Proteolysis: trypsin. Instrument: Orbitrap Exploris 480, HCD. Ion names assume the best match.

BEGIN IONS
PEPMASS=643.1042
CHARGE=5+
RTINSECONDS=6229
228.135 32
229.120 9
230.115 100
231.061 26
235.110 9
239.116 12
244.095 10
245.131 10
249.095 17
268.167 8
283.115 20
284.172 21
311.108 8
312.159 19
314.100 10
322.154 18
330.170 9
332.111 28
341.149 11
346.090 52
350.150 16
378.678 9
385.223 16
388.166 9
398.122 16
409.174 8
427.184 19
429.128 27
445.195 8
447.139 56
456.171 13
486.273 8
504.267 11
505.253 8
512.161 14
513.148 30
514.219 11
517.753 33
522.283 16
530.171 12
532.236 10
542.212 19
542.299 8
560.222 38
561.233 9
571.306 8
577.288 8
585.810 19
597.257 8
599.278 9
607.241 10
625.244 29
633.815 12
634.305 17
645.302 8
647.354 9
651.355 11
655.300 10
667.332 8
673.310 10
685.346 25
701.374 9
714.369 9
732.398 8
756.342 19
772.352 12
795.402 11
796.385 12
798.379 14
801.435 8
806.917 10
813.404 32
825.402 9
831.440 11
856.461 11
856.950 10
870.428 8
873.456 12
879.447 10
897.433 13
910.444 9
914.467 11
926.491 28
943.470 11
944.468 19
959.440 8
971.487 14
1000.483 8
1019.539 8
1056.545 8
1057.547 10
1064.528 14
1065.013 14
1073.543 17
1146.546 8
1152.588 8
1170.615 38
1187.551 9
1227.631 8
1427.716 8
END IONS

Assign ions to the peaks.
m/z 284.172: y2 +HK
m/z 385.223: y3 +T
m/z 522.283: y4 +H
m/z 685.346: y5 +Y
m/z 229.120: y5³⁺
m/z 813.404: y6 +Q
m/z 926.491: y7 +L
m/z 1073.543: y8 +F
m/z 1170.615: y9 +P
m/z 585.810: y9²⁺
m/z 1427.716: y11 +EQ
m/z 714.369: y11²⁺
m/z 806.917: y12²⁺ +K(cam)
m/z 856.461: y13²⁺ +V
m/z 571.306: y13³⁺
m/z 971.487: y15²⁺ +DD
m/z 1064.528: y16²⁺ +W
m/z 330.170: b3 +ITD
m/z 445.195: b4 +D
m/z 560.222: b5 +D
m/z 673.310: b6 +L
m/z 504.267: y4-H2O
m/z 505.253: y4-NH3
m/z 667.332: y5-H2O
m/z 795.402: y6-H2O
m/z 796.385: y6-NH3
m/z 1056.545: y8-NH3
m/z 1152.588: y9-H2O
m/z 577.288: y9-NH3²⁺
m/z 312.159: b3-H2O
m/z 427.184: b4-H2O
m/z 542.212: b5-H2O
m/z 655.300: b6-H2O
m/z 756.342: b7-H2O
m/z 314.100: internal TDD-H2O
m/z 332.111: internal TDD
m/z 346.090: internal DDD
m/z 447.139: internal TDDD
m/z 486.273: internal QPFL
m/z 542.299: internal VK(cam)EQ

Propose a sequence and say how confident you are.
ITDDDLTM(ox)YWDDVK(cam)EQPFLQYHTHK
P(correct): 85%
Next best: another sequence or form (15%)

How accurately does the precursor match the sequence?
Referenced to the computed m/z of 643.0994, the error is +7.5 ppm.

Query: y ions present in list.
y2, y3, y4, y5, y6, y7, y8, y9, y11, y12, y13, y15 and y16.

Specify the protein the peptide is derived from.
Vitellogenin (VG, Q27309), residues 1541 to 1565 (shared; other genes: 1).